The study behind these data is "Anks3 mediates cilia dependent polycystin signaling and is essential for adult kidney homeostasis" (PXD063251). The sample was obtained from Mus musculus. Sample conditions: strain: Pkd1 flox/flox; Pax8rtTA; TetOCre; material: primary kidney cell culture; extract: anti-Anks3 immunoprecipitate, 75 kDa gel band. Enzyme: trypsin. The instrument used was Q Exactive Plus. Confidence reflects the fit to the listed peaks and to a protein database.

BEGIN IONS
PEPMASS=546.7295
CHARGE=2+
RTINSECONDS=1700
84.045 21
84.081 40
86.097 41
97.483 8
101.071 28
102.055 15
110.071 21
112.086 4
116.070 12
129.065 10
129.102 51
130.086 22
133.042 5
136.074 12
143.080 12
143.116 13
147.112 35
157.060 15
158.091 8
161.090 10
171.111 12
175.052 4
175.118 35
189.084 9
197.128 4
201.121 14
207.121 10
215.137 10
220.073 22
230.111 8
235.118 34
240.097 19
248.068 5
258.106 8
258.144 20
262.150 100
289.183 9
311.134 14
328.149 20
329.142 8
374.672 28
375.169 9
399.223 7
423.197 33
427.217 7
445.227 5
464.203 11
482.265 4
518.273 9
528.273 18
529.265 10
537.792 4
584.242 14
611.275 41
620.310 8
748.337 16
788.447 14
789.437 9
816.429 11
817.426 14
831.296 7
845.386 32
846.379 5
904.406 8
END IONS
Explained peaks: 175.118: y1 +R | 262.150: y2 +S | 464.203: y4 +SD | 611.275: y5 +F | 748.337: y6 +H | 374.672: y6 2+ | 845.386: y7 +P | 423.197: y7 2+ | 248.068: b2 +C[Carbamidomethyl]S | 831.296: b7 | 158.091: y1-NH3 | 133.042: a1 | 220.073: a2 | 584.242: internal-PHFSD | 110.071: Imm-H | 112.086: Imm-R-NH3
Proposed peptide: C[Carbamidomethyl]SPHFSDSR
How sure: 99%
Other possibilities: none in contention
PTMs: carbamidomethylation on C1 | Molecular formula: C44H65N15O16S | Monoisotopic mass: 1091.4454 Da | Mass error: -0.9 ppm | Matched intensity: 36% | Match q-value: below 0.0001 | Source protein: Protein ecdysoneless homolog (Ecd, Q9CS74) | Position in protein: 315-323 | Organism: Mus musculus | Measured neutral mass: 1091.444 Da | Order taken from the database: C1-S2, S6-D7